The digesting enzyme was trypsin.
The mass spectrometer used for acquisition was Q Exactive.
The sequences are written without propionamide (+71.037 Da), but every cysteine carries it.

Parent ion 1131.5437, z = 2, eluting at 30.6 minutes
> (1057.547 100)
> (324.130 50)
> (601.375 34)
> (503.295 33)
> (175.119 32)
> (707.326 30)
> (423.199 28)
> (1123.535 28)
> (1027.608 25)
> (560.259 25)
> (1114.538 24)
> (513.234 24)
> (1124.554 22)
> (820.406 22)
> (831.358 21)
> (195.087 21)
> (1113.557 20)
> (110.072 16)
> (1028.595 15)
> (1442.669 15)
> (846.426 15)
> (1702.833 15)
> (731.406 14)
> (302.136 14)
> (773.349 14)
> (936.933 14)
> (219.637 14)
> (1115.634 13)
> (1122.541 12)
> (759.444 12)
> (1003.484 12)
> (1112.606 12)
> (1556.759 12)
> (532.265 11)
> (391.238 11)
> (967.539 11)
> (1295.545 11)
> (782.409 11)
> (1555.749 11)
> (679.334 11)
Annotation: 324.130 -> b3, 601.375 -> y5, 707.326 -> b6, 423.199 -> b4, 560.259 -> b5, 820.406 -> b7, 831.358 -> b15^2, 195.087 -> b2, 110.072 -> H immonium, 1442.669 -> y13, 1702.833 -> y15, 1122.541 -> parent-H2O^2, 759.444 -> y7, 1556.759 -> y14 13C, 532.265 -> a5, 391.238 -> y3, 967.539 -> y9, 1295.545 -> b11, 1555.749 -> y14, 679.334 -> a6
Peptide call: GHEVHFICADDAHGTPIMLK (confidence 0.99)
Mods: only the fixed ones; Chemical formula: C99H152N28O29S2; Monoisotopic mass: 2261.0721 Da; Precursor mass error: +0.3 ppm; Bonds covered: 10 of 19; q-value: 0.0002; Precursor neutral mass: 2261.073 Da